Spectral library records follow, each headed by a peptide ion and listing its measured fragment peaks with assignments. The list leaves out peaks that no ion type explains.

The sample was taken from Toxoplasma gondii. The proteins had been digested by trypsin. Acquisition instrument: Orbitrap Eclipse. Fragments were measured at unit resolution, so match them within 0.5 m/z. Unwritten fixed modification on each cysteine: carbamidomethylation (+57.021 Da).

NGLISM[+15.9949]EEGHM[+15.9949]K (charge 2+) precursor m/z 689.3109
172.08	51	b2
257.11	21	a3
268.18	12	b3-NH3
285.18	100	b3
431.25	13	y3
447.39	17	y7++
488.25	15	y4
617.36	13	y5
680.59	20	p-H2O++
893.42	12	y7
980.49	39	y8
981.54	29	y8 13C
1093.53	20	y9
P(correct): 99%

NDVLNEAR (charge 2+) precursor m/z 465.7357
86.11	12	imm. L/I
87.12	13	a1
157.10	4	y1-H2O
175.16	13	y1
202.09	18	a2
212.15	4	b2-H2O
213.10	5	b2-NH3
229.14	4	y2-NH3
230.11	52	b2
246.18	23	y2
311.25	4	b3-H2O
312.17	7	b3-NH3
329.20	27	b3
357.20	4	y3-H2O
375.26	8	y3
472.29	9	y4-NH3
489.29	48	y4
490.29	11	y4 13C
585.45	5	y5-NH3
602.44	100	y5
603.42	32	y5 13C
701.47	43	y6
702.48	19	y6 13C
816.51	11	y7
817.57	5	y7 13C
P(correct): 99%

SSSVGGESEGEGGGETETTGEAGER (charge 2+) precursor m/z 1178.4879
175.16	34	b2 or y1
244.11	57	b3-H2O
262.15	14	b3
343.20	19	b4-H2O or y3-H2O
361.26	36	y3 or b4
415.23	15	y4-NH3
432.28	56	y4
433.27	12	y4 13C
618.35	58	y6
719.46	37	y7
720.48	15	y7 13C
820.49	65	y8 or b9
949.57	25	y9
1050.60	48	y10
1051.57	28	y10 13C
1161.62	19	y11-H2O
1236.68	28	y12
1237.67	15	y12 13C
1293.71	35	y13
1294.68	20	y13 13C
1350.74	100	y14
1351.71	57	y14 13C
1479.81	22	y15
1536.80	60	y16
1537.81	52	y16 13C
1665.88	14	y17
1666.91	18	y17 13C
1752.82	25	y18
1753.88	26	y18 13C
P(correct): 99%

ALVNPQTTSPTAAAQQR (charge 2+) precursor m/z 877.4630
157.13	18	y1-H2O or a2
175.17	21	y1
185.18	33	b2
679.02	68	y13++
745.48	14	y7
842.52	100	y8
843.52	22	y8 13C
868.67	40	p-H2O++
929.55	50	y9
1030.66	49	y10
1031.64	22	y10 13C
1131.67	70	y11
1132.70	18	y11 13C
1356.81	50	y13
1357.72	43	y13 13C
P(correct): 99%

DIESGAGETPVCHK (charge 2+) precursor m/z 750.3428
129.15	95	y1-H2O
201.03	100	a2
572.01	41	y11++
636.46	55	y12++
927.50	87	y8
928.41	39	y8 13C
1055.53	46	y10
1056.59	61	b11
P(correct): 99%